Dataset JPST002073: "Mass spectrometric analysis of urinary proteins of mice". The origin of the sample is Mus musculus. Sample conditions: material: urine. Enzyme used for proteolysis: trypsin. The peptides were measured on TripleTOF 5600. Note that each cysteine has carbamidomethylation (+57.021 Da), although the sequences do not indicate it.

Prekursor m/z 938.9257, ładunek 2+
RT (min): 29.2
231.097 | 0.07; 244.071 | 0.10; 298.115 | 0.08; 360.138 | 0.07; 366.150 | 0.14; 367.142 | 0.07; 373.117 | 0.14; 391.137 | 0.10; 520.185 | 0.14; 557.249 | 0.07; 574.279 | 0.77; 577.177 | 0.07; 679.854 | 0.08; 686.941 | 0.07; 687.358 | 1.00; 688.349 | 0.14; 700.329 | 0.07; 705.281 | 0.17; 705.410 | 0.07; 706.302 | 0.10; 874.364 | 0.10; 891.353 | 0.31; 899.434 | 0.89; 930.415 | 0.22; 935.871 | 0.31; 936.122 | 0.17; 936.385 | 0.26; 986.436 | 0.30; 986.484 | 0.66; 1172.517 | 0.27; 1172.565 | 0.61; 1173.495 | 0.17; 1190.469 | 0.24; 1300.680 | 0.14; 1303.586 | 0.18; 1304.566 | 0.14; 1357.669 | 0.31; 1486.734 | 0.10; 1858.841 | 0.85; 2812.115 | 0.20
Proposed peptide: CTEEGKWSPDIPACAR [90%]
Mods: only the fixed ones
Molecular formula: C78H121N23O27S2
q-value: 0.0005
Measured neutral mass: 1875.837 Da
Peak assignments:
574.28 → y5
687.36 → y6
899.43 → y8
986.48 → y9
1172.57 → y10
1357.67 → y12
1486.73 → y13
705.28 → b6
891.35 → b7
1190.47 → b10
1303.59 → b11
557.25 → y5-NH3
244.07 → b2-H2O
373.12 → b3-H2O
930.42 → p-NH3(2+)
231.10 → int(TE)
360.14 → int(TEE)